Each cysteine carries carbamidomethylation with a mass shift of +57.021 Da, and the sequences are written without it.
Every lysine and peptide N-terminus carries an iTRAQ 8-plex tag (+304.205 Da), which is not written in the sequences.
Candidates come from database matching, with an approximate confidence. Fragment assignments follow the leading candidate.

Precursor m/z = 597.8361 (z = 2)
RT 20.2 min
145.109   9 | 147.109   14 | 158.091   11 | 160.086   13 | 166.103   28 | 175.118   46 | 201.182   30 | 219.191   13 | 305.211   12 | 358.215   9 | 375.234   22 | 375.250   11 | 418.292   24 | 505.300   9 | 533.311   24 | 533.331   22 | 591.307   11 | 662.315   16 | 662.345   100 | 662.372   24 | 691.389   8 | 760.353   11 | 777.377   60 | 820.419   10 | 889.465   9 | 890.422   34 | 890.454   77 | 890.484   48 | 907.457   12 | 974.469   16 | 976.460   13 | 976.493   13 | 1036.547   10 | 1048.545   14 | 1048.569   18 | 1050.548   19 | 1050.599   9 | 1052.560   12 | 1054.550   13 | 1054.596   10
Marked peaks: y1 (175.118) | y3 (375.234) | y5 (591.307) | y6 (662.345) | y7 (777.377) | b1 (418.292) | b4 (691.389) | b6 (907.457) | y1-NH3 (158.091) | y7-NH3 (760.353) | b6-H2O (889.465) | cleaved tag (305.211)
Proposed sequence: LDASESLR
Confidence in the match: secure, 99%
Other contenders: none in contention
Chemical formula: C43[13C]7H87N14[15N]O18 | Theoretical neutral mass: 1193.6559 Da | Error: +1.5 ppm | Cleavages seen: 7 of 7 | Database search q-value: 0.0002 | Observed mass: 1193.658 Da | Residues the ladder does not order: none

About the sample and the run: Species of origin: Felis catus. Experimental condition: time: 7 days post-infection. Enzyme: trypsin. Acquisition instrument: TripleTOF 5600.